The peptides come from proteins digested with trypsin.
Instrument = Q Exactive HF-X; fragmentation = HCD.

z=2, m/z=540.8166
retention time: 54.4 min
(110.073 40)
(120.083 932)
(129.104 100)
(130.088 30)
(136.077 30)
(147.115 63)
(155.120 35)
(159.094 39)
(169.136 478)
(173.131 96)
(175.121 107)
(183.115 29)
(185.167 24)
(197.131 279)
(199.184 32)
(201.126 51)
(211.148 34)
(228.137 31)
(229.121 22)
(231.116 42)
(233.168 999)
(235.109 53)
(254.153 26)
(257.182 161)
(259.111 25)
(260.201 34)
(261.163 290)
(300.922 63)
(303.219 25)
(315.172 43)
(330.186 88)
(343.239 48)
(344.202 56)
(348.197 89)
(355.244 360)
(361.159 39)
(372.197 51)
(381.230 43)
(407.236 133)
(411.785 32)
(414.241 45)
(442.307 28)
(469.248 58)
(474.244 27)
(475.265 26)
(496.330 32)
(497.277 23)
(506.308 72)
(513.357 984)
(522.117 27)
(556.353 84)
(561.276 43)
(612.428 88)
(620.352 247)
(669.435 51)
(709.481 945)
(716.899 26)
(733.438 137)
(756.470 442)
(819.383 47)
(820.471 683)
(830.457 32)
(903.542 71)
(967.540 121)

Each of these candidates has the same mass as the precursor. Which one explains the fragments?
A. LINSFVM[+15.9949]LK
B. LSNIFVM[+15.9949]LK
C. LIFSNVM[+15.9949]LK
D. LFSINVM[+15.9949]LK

Choice D (LFSINVM[+15.9949]LK).

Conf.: 99%
What each peak is: y1+ (147.115), y2+ (260.201), y3+ (407.236), y4+ (506.308), y5+ (620.352), y6+ (733.438), y7+ (820.471), y8+ (967.540), b2+ (261.163), b3+ (348.197), y1-H2O+ (129.104), y1-NH3+ (130.088), y3-CH4SO+ (343.239), y4-CH4SO+ (442.307), y5-CH4SO+ (556.353), y6-CH4SO+ (669.435), y7-CH4SO+ (756.470), y8-CH4SO+ (903.542), y8-H2O++ (475.265), b3-H2O+ (330.186), a2+ (233.168), int. SI-CO (173.131), int. SI-H2O (183.115), int. SI (201.126), int. IN (228.137), int. FS (235.109), int. SIN (315.172), int. NVM[+15.9949] (361.159), int. SINV (414.241), int. INVM[+15.9949] (474.244), immonium F (120.083)